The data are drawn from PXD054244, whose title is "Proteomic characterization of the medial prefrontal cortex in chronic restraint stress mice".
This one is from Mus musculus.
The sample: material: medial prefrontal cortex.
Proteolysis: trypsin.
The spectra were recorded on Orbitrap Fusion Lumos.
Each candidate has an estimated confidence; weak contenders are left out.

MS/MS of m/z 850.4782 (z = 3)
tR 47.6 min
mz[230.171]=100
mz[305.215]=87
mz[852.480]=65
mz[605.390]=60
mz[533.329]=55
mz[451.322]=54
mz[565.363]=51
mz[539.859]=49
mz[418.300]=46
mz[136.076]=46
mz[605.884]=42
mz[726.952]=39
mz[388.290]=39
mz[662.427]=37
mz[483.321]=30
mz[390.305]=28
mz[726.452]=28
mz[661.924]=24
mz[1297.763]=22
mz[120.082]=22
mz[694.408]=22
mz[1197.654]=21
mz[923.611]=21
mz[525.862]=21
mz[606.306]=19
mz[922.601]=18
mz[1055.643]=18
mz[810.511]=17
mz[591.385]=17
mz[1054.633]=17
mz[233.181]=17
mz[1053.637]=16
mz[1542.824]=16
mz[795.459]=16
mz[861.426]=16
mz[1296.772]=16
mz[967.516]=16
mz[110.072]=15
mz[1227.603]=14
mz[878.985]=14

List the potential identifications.
[+304.2071]-IDK[+304.2071]LMIEMDGTENK[+304.2071]
Assignment confidence: confident

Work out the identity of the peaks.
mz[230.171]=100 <?>
mz[305.215]=87 <whole tag>
mz[852.480]=65 <y5>
mz[605.390]=60 <b5^2>
mz[533.329]=55 <b2>
mz[451.322]=54 <y1>
mz[565.363]=51 <y2>
mz[539.859]=49 <b4^2>
mz[418.300]=46 <b1>
mz[136.076]=46 <?>
mz[605.884]=42 <?>
mz[726.952]=39 <b7^2+i>
mz[388.290]=39 <?>
mz[662.427]=37 <b6^2+i>
mz[483.321]=30 <b3^2>
mz[390.305]=28 <a1>
mz[726.452]=28 <b7^2>
mz[661.924]=24 <b6^2>
mz[1297.763]=22 <?>
mz[120.082]=22 <?>
mz[694.408]=22 <y3>
mz[1197.654]=21 <?>
mz[923.611]=21 <?>
mz[525.862]=21 <?>
mz[606.306]=19 <?>
mz[922.601]=18 <?>
mz[1055.643]=18 <?>
mz[810.511]=17 <?>
mz[591.385]=17 <?>
mz[1054.633]=17 <?>
mz[233.181]=17 <?>
mz[1053.637]=16 <?>
mz[1542.824]=16 <?>
mz[795.459]=16 <y4>
mz[861.426]=16 <?>
mz[1296.772]=16 <?>
mz[967.516]=16 <y6>
mz[110.072]=15 <?>
mz[1227.603]=14 <y8>
mz[878.985]=14 <?>

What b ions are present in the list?
b1, b2, b3, b4, b5, b6 and b7.